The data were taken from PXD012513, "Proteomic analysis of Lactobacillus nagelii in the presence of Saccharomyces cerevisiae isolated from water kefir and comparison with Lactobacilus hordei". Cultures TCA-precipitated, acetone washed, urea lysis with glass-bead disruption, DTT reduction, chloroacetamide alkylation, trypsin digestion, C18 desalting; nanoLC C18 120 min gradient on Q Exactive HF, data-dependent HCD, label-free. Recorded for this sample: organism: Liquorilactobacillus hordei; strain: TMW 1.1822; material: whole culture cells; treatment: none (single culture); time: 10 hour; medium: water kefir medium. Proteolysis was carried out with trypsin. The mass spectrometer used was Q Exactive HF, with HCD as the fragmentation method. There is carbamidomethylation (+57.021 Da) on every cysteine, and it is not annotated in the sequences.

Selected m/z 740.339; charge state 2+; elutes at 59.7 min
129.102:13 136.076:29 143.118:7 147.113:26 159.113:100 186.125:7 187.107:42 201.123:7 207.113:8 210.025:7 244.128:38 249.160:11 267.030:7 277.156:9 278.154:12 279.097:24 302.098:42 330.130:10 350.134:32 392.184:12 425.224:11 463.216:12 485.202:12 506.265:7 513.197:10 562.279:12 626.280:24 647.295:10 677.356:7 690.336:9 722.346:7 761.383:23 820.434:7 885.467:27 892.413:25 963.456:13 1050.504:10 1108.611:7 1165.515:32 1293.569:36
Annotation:
| m/z | ion |
|---|---|
| 159.113 | a2 |
| 187.107 | b2 |
| 244.128 | b3 |
| 1293.569 | y12 |
| 1165.515 | y10 |
| 147.113 | y1 |
| 892.413 | y7 |
| 761.383 | y6 |
| 963.456 | y8 |
| 129.102 | y1-H2O |
| 562.279 | y4 |
| 278.154 | y2 |
| 425.224 | y3 |
| 647.295 | y12^2 |
| 1050.504 | y9 |
| 690.336 | y5 |
Best hit: SVGADSAMAQHFMK
Match confidence: 99%
Other contenders: -
Modifications: none; Formula: C62H98N18O20S2; Theoretical neutral mass: 1478.6646 Da; Backbone bonds with an ion: 12 of 13; Protein match: Cyclic-di-AMP phosphodiesterase (BSQ49_00060, A0A3Q8CJC5); Neutral mass: 1478.663 Da; Stretches of unproven order: S1-V2